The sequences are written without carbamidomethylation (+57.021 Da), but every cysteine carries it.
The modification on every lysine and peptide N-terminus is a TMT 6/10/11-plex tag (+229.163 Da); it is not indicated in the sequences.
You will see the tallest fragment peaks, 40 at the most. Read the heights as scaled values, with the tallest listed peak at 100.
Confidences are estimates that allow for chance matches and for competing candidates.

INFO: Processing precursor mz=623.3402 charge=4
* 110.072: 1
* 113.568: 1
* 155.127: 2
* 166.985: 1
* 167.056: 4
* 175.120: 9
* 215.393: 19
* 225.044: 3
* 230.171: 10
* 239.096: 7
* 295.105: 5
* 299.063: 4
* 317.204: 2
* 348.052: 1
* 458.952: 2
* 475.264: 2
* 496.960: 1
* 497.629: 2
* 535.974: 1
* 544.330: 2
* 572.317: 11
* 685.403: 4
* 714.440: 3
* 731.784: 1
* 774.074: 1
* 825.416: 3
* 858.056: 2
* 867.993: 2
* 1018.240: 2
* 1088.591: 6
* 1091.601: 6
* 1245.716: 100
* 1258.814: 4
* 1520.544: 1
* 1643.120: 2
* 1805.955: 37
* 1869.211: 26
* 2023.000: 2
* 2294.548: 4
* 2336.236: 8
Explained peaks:
- y1, 175.120
- y4, 475.264
- y5, 572.317
- y6, 685.403
- b5, 1258.814
- b7^3, 496.960
- b10, 1805.955
- AKD internal, 544.330
- intact tag, 230.171
First choice: QKAKDDDDSDIPTAQR
Confidence in the match: very likely
Runners-up: none close
Modifications: only the fixed ones; Elemental formula: C96[13C]12H179N26[15N]3O37; Monoisotopic mass: 2489.3330 Da; Precursor error: -0.5 ppm; Matched intensity: 26%; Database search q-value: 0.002; Measured neutral mass: 2489.332 Da; Residues the ladder does not order: Q1-D5, D8-D10, T13-Q15

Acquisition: The sample was obtained from Homo sapiens. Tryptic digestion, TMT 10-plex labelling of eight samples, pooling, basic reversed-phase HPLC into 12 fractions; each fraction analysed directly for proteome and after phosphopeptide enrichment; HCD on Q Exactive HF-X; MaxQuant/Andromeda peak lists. Recorded for this sample: strain: iPSC line with NKX2-1 GFP and SFTPC tdTomato reporters; material: iPSC-derived alveolar epithelial type 2 cells; genotype: doxycycline-inducible KRAS G12D in AAVS1; extract: whole proteome; tmt mix: doxycycline vs vehicle. Protease: trypsin. Acquired on Q Exactive HF-X. These are deconvoluted peaks, so an ion of higher charge, the precursor included, can appear at its 1+ m/z.